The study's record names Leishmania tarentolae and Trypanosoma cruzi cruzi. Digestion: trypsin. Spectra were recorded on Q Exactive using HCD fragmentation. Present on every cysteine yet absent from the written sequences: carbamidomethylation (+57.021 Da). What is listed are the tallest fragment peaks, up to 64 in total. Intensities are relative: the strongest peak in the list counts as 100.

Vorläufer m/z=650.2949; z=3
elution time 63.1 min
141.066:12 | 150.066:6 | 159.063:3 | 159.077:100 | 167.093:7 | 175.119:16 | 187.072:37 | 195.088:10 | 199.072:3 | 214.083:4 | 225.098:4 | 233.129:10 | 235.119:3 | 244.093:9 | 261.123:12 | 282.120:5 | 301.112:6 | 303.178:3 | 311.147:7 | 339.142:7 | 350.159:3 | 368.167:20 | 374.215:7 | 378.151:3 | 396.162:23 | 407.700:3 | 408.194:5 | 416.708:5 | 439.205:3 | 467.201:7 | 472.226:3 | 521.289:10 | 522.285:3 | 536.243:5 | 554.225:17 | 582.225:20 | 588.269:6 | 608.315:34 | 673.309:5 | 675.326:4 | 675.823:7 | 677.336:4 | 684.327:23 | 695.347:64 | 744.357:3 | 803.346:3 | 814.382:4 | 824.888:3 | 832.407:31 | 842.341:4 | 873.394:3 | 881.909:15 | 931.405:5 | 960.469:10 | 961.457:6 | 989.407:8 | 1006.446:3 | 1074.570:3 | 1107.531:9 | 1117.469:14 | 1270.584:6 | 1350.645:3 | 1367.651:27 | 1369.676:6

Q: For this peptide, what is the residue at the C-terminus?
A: R, that is, arginine.

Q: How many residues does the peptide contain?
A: It has 18 residues.

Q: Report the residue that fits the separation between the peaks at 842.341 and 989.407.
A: The gap comes to 147.066. The residue that fits is phenylalanine (F), residue mass 147.068.

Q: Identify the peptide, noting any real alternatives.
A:
  DAGGSGHPYFQHSSFAQR, probability 0.99

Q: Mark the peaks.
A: 159.077 -> a2, 167.093 -> internal GH-CO, 175.119 -> y1, 187.072 -> b2, 195.088 -> internal GH, 225.098 -> internal HS, 233.129 -> internal PY-CO, 235.119 -> internal HP, 244.093 -> b3, 261.123 -> internal PY, 282.120 -> internal SGH, 301.112 -> b4, 303.178 -> y2, 339.142 -> internal GSGH, 374.215 -> y3, 407.700 -> y7-H2O²⁺, 408.194 -> y7-NH3²⁺, 416.708 -> y7²⁺, 472.226 -> y8-NH3²⁺, 521.289 -> y4, 582.225 -> b7, 588.269 -> y16³⁺, 608.315 -> y5, 673.309 -> internal PYFQH, 675.326 -> y11-H2O²⁺, 675.823 -> y11-NH3²⁺, 677.336 -> y6-H2O, 684.327 -> y11²⁺, 695.347 -> y6, 824.888 -> y14²⁺, 832.407 -> y7, 842.341 -> b9, 873.394 -> y16-NH3²⁺, 881.909 -> y16²⁺, 960.469 -> y8, 989.407 -> b10, 1107.531 -> y9, 1117.469 -> b11, 1270.584 -> y10, 1367.651 -> y11